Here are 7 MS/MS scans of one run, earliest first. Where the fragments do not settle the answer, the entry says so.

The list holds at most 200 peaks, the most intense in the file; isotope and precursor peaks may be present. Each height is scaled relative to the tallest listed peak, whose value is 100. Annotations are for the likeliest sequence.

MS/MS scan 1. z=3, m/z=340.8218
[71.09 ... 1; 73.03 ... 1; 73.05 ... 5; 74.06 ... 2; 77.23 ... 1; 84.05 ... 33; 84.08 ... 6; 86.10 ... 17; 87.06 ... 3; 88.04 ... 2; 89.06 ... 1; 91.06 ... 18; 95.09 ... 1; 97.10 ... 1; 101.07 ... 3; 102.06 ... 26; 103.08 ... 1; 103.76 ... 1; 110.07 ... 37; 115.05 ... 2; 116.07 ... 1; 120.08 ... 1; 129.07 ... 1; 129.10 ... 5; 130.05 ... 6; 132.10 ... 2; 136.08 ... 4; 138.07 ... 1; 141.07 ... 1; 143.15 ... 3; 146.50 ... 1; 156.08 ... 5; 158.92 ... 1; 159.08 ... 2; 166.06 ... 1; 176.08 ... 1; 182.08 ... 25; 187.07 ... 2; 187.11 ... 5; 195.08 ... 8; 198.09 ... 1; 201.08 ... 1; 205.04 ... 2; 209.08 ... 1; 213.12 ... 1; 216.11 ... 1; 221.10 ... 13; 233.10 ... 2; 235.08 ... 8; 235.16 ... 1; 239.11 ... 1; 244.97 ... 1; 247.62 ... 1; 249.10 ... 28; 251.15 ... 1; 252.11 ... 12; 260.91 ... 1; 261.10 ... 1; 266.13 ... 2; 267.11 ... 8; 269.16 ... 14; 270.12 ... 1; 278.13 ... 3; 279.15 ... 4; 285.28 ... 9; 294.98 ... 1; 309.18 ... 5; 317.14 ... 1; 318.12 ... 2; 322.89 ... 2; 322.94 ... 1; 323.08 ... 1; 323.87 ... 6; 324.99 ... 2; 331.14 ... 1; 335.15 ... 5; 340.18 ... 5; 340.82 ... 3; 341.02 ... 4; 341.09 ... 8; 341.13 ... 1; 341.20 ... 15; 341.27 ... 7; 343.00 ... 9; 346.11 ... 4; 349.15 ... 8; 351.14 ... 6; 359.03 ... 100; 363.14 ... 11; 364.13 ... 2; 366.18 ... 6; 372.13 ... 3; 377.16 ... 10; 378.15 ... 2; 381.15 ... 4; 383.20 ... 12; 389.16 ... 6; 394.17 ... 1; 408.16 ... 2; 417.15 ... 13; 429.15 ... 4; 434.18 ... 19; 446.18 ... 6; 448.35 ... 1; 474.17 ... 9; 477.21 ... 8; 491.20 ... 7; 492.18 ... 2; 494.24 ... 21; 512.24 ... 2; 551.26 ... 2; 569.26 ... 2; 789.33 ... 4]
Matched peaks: 84.05 imm(E-H2O), 86.10 imm(L/I), 87.06 imm(N), 101.07 imm(Q), 102.06 a(1), 110.07 imm(H), 132.10 y(1), 198.09 b(3)++, 239.11 a(2), 247.62 y(4)-H2O++, 249.10 b(2)-H2O, 251.15 y(2)-H2O, 267.11 b(2), 269.16 y(2), 335.15 p-NH3+++, 340.82 p+++, 363.14 int(ENH-H2O), 366.18 y(3)-NH3, 377.16 b(3)-H2O, 381.15 int(ENH), 383.20 y(3), 434.18 b(4)-H2O, 491.20 b(5)-H2O, 492.18 b(5)-NH3, 494.24 y(4)-H2O, 512.24 y(4), 551.26 y(5)-H2O, 569.26 y(5)
Peptide candidates: {"EHQGGENHL": "99%"}
Modifications: none
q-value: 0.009
Species: Homo sapiens

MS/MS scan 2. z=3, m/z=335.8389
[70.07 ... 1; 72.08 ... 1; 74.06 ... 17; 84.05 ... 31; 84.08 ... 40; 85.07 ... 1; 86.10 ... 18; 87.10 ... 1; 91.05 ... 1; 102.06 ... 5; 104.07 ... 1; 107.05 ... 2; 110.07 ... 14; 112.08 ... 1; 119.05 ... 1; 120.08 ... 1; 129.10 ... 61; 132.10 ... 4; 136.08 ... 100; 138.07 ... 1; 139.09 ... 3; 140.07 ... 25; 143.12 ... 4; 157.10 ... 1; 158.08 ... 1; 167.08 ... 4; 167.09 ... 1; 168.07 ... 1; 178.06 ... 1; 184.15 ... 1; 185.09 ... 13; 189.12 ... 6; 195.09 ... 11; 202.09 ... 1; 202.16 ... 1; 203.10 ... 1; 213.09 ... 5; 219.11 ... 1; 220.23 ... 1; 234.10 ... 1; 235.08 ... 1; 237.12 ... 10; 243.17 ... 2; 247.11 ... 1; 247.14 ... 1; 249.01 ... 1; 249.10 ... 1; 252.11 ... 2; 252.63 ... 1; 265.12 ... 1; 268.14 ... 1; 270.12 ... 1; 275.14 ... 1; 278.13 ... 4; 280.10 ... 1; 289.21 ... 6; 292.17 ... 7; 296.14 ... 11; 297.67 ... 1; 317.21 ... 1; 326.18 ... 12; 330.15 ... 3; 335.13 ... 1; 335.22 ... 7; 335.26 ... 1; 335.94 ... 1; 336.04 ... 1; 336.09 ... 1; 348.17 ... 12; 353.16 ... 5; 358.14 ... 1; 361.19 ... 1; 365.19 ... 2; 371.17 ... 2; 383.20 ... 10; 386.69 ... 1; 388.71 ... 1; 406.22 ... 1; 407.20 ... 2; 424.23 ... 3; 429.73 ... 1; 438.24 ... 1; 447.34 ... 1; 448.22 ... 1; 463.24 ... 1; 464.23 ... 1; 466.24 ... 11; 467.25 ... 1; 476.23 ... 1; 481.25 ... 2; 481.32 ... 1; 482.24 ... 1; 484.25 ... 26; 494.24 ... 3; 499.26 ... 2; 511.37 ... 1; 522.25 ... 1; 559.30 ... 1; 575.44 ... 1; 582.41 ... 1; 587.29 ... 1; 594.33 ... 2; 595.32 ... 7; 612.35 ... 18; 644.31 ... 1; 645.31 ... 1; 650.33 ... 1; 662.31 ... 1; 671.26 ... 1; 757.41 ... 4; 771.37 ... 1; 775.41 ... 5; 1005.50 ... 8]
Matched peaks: 74.06 imm(T), 84.05 imm(E-H2O), 84.08 imm(K-NH3), 86.10 imm(L/I), 87.10 imm(L/I) isotope, 102.06 a(1), 110.07 imm(H), 132.10 y(1), 136.08 imm(Y), 167.09 int(GH-CO), 189.12 y(2), 195.09 int(GH), 203.10 a(2), 213.09 b(2)-H2O, 237.12 int(TY-CO), 247.11 int(TY-H2O), 252.11 int(GHG), 252.63 b(4)-H2O++, 265.12 int(TY), 278.13 int(TGH-H2O), 292.17 int(YK), 296.14 int(TGH), 297.67 y(6)-H2O++, 326.18 y(3), 353.16 int(TGHG), 365.19 y(4)-H2O, 383.20 y(4), 424.23 int(KTGH), 429.73 y(8)-H2O++, 466.24 y(5)-H2O, 467.25 y(5)-H2O isotope, 484.25 y(5), 522.25 b(4), 594.33 y(6)-H2O, 595.32 y(6)-NH3, 612.35 y(6), 662.31 b(6)-H2O, 757.41 y(7)-H2O, 775.41 y(7), 1005.50 p
Peptide candidates: {"ETYKTGHGL": "99%"}
Modifications: none
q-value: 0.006
Species: Homo sapiens

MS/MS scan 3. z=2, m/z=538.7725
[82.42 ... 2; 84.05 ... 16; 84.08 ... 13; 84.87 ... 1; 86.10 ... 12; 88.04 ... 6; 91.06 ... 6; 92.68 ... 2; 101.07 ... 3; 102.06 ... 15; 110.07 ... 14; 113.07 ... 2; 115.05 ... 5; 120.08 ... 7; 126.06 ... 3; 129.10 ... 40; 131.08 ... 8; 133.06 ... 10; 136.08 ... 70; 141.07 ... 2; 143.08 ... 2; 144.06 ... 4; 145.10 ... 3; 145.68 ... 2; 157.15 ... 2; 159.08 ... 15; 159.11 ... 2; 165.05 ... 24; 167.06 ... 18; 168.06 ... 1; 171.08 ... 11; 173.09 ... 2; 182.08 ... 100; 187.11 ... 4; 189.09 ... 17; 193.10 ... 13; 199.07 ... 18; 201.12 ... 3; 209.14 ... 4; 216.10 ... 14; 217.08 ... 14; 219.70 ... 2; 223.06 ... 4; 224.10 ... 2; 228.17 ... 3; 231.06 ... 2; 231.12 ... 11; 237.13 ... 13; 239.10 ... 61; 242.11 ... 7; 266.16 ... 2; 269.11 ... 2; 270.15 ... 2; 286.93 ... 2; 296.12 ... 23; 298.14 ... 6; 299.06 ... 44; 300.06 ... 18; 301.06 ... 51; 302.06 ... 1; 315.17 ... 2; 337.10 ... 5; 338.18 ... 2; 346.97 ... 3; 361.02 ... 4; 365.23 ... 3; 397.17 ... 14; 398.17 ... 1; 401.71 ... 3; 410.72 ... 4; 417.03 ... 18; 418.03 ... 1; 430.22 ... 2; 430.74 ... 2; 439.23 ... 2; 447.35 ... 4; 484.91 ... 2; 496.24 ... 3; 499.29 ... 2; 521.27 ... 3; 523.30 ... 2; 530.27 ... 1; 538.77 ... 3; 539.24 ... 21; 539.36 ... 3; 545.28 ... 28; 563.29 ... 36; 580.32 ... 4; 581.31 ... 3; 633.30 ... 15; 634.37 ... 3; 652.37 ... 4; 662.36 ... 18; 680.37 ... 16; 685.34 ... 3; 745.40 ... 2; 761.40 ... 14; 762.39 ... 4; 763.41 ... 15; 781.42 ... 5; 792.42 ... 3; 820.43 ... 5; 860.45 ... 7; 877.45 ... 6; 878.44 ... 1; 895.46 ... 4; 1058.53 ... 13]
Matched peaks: 84.05 imm(E-H2O), 84.08 imm(K-NH3), 102.06 a(1), 110.07 imm(H), 115.05 int(GG), 131.08 int(TG-CO), 136.08 imm(Y), 141.07 int(TG-H2O), 159.08 int(TG), 159.11 int(SV-CO), 182.08 y(1), 187.11 int(SV), 189.09 a(2), 199.07 b(2)-H2O, 201.12 int(VT), 209.14 int(HV-CO), 216.10 int(TGG), 217.08 b(2), 228.17 int(VK), 237.13 int(HV), 239.10 y(2), 266.16 int(KH), 296.12 y(3), 298.14 b(3)-H2O, 315.17 int(VTGG), 338.18 int(HVT), 365.23 int(VKH), 397.17 y(4), 398.17 y(4) isotope, 410.72 b(8)-H2O++, 430.74 y(8)++, 439.23 b(9)-H2O++, 496.24 y(5), 538.77 p++, 563.29 b(5)-H2O, 581.31 b(5), 633.30 y(6), 662.36 b(6)-H2O, 680.37 b(6), 761.40 y(7), 763.41 b(7)-H2O, 781.42 b(7), 820.43 b(8)-H2O, 860.45 y(8), 877.45 b(9)-H2O, 878.44 b(9)-H2O isotope, 895.46 b(9)
Peptide candidates: {"ESVKHVTGGY": "99%"}
Modifications: none
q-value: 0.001
Species: Homo sapiens

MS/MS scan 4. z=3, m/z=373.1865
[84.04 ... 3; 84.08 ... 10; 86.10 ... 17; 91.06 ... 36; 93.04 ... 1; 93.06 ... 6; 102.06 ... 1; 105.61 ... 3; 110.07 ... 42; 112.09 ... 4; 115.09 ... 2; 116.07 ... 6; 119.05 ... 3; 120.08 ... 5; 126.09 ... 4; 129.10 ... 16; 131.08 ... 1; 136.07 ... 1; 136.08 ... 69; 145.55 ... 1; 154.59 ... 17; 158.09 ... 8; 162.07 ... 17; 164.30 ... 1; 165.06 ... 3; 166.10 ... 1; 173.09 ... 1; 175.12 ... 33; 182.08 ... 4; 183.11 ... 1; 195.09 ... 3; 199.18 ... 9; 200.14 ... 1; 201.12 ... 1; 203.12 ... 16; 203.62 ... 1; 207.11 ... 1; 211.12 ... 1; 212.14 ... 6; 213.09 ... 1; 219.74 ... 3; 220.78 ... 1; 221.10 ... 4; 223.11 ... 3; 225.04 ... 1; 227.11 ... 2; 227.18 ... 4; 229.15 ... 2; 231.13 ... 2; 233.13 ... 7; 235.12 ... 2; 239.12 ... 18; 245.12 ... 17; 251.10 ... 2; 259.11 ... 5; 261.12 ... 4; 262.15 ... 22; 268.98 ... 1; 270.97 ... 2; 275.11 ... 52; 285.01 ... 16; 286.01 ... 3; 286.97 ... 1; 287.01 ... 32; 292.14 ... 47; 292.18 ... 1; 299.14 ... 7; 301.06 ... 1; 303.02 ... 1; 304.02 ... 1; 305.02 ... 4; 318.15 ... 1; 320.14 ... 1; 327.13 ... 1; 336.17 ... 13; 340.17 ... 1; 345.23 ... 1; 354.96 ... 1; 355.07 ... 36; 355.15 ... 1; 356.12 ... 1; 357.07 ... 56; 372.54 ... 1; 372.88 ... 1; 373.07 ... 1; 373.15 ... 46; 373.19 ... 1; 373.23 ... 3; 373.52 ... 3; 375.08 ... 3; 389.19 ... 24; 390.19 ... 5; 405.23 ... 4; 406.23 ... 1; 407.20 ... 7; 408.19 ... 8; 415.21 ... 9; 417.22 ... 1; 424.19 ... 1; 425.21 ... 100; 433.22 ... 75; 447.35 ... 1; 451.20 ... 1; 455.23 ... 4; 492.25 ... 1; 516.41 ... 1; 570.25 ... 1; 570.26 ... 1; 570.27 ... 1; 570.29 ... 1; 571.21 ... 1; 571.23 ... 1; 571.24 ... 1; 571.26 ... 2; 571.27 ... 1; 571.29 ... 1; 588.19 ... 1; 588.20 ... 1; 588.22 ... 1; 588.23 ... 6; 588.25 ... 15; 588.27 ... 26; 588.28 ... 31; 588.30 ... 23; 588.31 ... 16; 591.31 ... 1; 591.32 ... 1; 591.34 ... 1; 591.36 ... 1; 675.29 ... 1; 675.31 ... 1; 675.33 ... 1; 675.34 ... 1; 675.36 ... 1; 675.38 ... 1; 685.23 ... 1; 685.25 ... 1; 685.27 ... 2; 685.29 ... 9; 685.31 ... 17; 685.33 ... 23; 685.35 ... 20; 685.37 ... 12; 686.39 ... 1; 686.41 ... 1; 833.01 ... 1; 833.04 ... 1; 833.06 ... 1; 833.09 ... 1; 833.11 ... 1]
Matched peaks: 110.07 imm(H), 112.09 imm(R-NH3), 136.08 imm(Y), 158.09 y(1)-NH3, 175.12 y(1), 211.12 a(2), 221.10 b(2)-H2O, 223.11 int(YS-CO), 233.13 int(PY-CO), 239.12 b(2), 245.12 y(2)-NH3, 251.10 int(YS), 261.12 int(PY), 262.15 y(2), 299.14 int(YY-CO), 318.15 b(3)-H2O, 327.13 int(YY), 336.17 b(3), 373.19 p+++, 405.23 a(4), 406.23 a(4) isotope, 407.20 y(3)-H2O, 408.19 y(3)-NH3, 415.21 b(4)-H2O, 424.19 int(PYY), 425.21 y(3), 433.22 b(4), 570.27 y(4)-H2O, 571.26 y(4)-NH3, 588.28 y(4), 675.33 b(6)-H2O, 685.33 y(5)
Peptide candidates: {"HTPPPYYSR": "99%"}
Modifications: none
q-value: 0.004
Species: Homo sapiens

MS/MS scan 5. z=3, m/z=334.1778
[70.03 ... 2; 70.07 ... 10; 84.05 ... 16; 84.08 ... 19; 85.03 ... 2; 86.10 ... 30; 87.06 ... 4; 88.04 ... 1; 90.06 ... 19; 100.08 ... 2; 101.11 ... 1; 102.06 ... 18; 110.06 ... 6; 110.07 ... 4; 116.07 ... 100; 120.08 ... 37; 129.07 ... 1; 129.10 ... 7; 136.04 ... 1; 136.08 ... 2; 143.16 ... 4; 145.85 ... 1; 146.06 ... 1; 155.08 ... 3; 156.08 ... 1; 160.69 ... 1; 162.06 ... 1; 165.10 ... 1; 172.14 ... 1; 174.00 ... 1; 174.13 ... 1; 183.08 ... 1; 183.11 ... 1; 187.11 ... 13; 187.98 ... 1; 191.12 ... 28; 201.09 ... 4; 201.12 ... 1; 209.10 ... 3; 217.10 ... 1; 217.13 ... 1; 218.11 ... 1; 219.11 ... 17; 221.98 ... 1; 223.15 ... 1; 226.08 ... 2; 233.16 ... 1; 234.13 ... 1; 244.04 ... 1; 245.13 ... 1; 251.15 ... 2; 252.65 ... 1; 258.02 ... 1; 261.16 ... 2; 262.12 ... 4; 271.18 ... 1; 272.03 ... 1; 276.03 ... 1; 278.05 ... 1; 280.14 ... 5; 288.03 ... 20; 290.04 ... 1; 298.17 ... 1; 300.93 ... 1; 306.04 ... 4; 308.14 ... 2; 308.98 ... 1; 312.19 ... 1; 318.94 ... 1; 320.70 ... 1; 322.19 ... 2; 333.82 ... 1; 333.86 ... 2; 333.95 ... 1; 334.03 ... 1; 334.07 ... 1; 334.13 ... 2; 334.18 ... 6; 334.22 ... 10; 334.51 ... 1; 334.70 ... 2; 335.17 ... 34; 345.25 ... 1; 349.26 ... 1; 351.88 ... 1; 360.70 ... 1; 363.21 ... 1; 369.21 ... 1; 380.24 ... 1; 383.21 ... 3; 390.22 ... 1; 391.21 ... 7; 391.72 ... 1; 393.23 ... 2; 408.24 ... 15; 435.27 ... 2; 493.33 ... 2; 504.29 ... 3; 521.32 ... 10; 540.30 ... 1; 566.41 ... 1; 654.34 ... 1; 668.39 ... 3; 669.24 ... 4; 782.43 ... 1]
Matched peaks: 84.05 imm(E-H2O), 84.08 imm(K-NH3), 86.10 imm(L/I), 87.06 imm(N), 90.06 y(1), 101.11 a(1), 102.06 imm(E), 110.07 imm(H), 120.08 imm(F), 172.14 a(2), 183.11 b(2)-NH3, 201.09 y(2)-H2O, 252.65 b(5)-NH3++, 261.16 b(5)++, 271.18 b(3), 280.14 int(AAH), 322.19 int(AHI), 334.18 p+++, 334.51 p+++ isotope, 380.24 a(4), 383.21 b(7)-NH3++, 390.22 b(4)-H2O, 391.21 b(4)-NH3, 391.72 b(7)++, 393.23 int(AAHI), 408.24 b(4), 493.33 a(5), 504.29 b(5)-NH3, 521.32 b(5), 668.39 b(6), 782.43 b(7)
Peptide candidates: {"KAAHIFNEA": "98%"}
Modifications: none
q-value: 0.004
Species: Homo sapiens

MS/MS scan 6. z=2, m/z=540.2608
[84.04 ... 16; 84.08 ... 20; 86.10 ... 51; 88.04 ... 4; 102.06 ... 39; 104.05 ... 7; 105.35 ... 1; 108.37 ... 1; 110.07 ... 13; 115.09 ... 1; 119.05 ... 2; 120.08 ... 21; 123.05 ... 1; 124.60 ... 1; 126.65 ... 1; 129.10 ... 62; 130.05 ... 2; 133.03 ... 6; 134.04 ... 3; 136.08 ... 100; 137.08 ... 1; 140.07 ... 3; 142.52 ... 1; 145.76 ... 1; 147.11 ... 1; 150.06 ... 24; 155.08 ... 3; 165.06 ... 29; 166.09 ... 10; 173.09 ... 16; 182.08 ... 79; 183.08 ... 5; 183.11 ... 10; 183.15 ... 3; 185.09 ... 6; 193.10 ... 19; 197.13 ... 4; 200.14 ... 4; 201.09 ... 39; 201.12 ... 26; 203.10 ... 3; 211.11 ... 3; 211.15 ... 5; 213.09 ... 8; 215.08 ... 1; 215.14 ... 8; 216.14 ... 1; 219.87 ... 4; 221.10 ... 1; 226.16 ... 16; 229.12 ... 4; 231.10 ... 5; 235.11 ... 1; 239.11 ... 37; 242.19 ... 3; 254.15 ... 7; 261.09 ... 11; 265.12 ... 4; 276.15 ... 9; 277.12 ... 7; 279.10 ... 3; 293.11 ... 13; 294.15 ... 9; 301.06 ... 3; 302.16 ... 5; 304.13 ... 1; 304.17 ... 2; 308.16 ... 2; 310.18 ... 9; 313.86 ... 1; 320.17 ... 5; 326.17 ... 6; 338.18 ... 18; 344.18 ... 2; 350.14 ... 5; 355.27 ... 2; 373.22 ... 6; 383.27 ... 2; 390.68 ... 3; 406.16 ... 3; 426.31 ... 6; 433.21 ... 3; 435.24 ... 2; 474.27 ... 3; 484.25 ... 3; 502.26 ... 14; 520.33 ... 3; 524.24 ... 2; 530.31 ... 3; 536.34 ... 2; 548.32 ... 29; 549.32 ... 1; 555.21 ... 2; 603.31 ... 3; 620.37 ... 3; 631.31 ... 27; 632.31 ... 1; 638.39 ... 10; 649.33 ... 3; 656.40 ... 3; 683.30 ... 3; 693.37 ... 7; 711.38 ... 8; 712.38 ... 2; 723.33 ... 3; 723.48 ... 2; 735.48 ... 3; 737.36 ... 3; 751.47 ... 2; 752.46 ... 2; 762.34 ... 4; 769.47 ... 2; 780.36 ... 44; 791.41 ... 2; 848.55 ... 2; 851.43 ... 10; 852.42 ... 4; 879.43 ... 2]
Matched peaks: 84.04 imm(E-H2O), 84.08 imm(K-NH3), 102.06 a(1), 104.05 imm(M), 120.08 imm(F), 150.06 y(1), 173.09 a(2), 183.08 b(2)-H2O, 201.09 b(2), 254.15 b(5)-H2O++, 261.09 y(2)-H2O, 279.10 y(2), 373.22 int(PKF), 390.68 y(6)++, 406.16 int(FEE), 502.26 int(PKFE), 555.21 y(4), 631.31 int(PKFEE), 632.31 int(PKFEE) isotope, 762.34 y(6)-H2O, 780.36 y(6), 879.43 y(7)
Peptide candidates: {"EAVPKFEEM": "98%"}
Modifications: none
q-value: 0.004
Species: Homo sapiens

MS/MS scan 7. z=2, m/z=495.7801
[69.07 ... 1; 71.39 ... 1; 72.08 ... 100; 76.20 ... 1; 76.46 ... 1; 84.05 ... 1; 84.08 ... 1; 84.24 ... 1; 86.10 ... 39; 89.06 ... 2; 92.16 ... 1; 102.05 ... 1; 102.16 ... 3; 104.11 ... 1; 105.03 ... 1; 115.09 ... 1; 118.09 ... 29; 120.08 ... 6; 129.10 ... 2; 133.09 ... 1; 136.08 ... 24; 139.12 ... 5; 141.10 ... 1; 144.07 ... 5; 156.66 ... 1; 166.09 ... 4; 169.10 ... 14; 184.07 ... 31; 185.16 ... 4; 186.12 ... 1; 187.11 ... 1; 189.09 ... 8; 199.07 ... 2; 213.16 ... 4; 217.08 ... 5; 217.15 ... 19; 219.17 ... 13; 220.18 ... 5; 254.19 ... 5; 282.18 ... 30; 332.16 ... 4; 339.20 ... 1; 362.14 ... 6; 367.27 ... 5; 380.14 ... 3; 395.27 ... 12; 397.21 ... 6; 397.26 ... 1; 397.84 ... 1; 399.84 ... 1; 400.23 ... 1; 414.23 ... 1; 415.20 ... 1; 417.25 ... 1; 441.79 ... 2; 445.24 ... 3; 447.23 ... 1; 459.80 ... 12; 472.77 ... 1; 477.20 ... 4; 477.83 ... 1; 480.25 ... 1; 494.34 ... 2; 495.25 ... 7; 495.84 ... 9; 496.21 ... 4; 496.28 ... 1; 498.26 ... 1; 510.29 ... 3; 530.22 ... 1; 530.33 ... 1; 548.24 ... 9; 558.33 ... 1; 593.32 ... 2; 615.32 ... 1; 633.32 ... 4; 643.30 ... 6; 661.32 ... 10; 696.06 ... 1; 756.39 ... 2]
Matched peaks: 72.08 imm(V), 86.10 imm(L/I), 118.09 y(1), 136.08 imm(Y), 141.10 int(PA-CO), 169.10 int(PA), 185.16 int(LV-CO), 189.09 a(2), 199.07 b(2)-H2O, 213.16 int(LV), 217.08 b(2), 217.15 y(2), 282.18 int(PAL), 332.16 int(YPA), 362.14 b(3)-H2O, 380.14 b(3), 395.27 int(PALL), 445.24 int(YPAL), 477.20 b(4), 494.34 int(PALLV), 530.22 b(5)-H2O, 548.24 b(5), 633.32 a(6), 643.30 b(6)-H2O, 661.32 b(6), 756.39 b(7)-H2O
Peptide candidates: {"DTYPALLVV": "80%", "DTYPAIIVV": "15%"}

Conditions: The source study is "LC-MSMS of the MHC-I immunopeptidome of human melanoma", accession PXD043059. The sample derives from Homo sapiens. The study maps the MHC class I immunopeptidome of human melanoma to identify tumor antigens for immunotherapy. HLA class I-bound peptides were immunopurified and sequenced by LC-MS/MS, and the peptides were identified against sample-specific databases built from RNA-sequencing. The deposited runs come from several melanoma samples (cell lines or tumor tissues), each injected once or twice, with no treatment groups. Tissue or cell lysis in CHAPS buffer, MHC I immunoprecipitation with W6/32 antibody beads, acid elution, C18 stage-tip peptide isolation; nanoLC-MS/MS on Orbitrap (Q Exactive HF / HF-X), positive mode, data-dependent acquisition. The sample: extract: MHC class I immunoprecipitated peptides. Digestion protocol: none (no protease).